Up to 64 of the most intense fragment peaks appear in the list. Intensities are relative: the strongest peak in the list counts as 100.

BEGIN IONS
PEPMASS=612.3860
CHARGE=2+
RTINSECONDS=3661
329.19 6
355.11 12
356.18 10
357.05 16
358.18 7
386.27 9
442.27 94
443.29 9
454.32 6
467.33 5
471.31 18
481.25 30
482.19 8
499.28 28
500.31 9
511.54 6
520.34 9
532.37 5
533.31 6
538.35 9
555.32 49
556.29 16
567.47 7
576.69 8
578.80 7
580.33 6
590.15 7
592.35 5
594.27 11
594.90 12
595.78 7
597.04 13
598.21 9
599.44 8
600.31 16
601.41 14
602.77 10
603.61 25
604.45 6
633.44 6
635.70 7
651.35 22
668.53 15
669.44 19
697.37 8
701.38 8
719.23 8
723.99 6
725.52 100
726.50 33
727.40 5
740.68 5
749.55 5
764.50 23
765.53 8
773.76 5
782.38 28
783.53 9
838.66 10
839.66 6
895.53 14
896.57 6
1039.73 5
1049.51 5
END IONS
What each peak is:
* 442.27 = y4
* 555.32 = y5
* 668.53 = y6
* 725.52 = y7
* 838.66 = y8
* 895.53 = y9
* 1039.73 = y11
* 520.34 = y11 2+
* 329.19 = b4
* 386.27 = b5
* 499.28 = b6
* 669.44 = b8
* 782.38 = b9
* 1049.51 = b12
* 481.25 = b6-H2O
* 651.35 = b8-H2O
* 764.50 = b9-H2O
* 471.31 = a6
* 538.35 = y5-NH3 or b7-H2O
* 603.61 = precursor-H2O 2+
* 443.29 = y4 isotope
* 482.19 = b6-H2O isotope
* 500.31 = b6 isotope
* 726.50 = y7 isotope
* 765.53 = b9-H2O isotope
* 783.53 = b9 isotope
* 839.66 = y8 isotope
* 896.57 = y9 isotope
Call: LAGSGIGLLPAVR
Certainty: almost certain
PTMs: none
Elemental formula: C55H98N16O15
Monoisotopic mass: 1222.7398 Da
Share of listed intensity explained: 67%
Bonds covered: 8 of 12
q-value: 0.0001
Residues the ladder does not order: L1-A2, G3-S4, P10-V12

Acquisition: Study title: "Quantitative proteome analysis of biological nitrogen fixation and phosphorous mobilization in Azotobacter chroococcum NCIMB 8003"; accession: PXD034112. The sample: organism: Azotobacter chroococcum; strain: NCIMB 8003; material: cells. The protease used was trypsin. Data were collected with CID fragmentation on Orbitrap Fusion. The fragment scans are low resolution (about ±0.5 m/z).